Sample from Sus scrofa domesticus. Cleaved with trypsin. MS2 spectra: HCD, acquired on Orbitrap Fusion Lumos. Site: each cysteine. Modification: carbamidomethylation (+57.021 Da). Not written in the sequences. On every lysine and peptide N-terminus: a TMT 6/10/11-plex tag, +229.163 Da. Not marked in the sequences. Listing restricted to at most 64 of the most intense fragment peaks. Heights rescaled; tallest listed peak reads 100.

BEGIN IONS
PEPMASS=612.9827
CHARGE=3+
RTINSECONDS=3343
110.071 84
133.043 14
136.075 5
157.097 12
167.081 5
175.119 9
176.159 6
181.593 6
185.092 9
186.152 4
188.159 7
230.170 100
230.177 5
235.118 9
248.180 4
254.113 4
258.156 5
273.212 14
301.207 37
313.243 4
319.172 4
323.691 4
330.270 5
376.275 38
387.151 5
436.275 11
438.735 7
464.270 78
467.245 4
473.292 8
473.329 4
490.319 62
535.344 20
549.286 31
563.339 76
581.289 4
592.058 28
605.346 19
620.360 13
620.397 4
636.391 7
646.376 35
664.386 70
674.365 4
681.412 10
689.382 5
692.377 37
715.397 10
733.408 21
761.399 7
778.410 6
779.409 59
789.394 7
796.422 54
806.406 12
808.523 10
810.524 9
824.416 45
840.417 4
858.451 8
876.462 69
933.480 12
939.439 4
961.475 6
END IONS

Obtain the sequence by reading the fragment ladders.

Precursor m/z = 612.9827, charge = 3+, neutral mass = 1835.926 Da.

y ions: C-terminus first, starting mass water plus a proton (19.018):
y1 376.275: +357.257 = K(+229.16)
y2 490.319: +114.044 = N
y3 605.346: +115.027 = D
y4 692.377: +87.031 = S
y5 779.409: +87.032 = S
y6 876.462: +97.053 = P
The gap from the last y ion to the whole peptide (MH+) is 960.47, which corresponds to a gap, left open

We read the b series from the N-terminus, starting from a proton (1.007):
b1 301.207: +300.200 = A with the terminal +229.16
b2 464.270: +163.063 = Y
b3 563.339: +99.069 = V
b4 664.386: +101.047 = T
b5 824.416: +160.030 = C(+57.02)
b6 961.475: +137.059 = H

Calculated mass 1835.924 Da; matched peptide AYVTCHPSSDNK.

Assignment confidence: very high
Interpreted peaks: 230.170 (intact tag) | 110.071 (Imm-H) | 464.270 (b2) | 563.339 (b3) | 664.386 (b4) | 876.462 (y6) | 490.319 (y2) | 779.409 (y5) | 796.422 (a5) | 824.416 (b5) | 376.275 (y1) | 692.377 (y4) | 301.207 (b1) | 646.376 (b4-H2O) | 535.344 (a3) | 605.346 (y3) | 133.043 (Imm-C(cam)) | 273.212 (a1) | 806.406 (b5-H2O) | 933.480 (a6) | 157.097 (internal-PS-CO) | 436.275 (a2) | 235.118 (internal-HP) | 185.092 (internal-PS) | 858.451 (y6-H2O) | 473.292 (y2-NH3) | 438.735 (y6^2) | 636.391 (a4) | 761.399 (y5-H2O) | 961.475 (b6) | 387.151 (internal-PSSD) | 136.075 (Imm-Y) | 167.081 (internal-PS-H2O) | 674.365 (y4-H2O)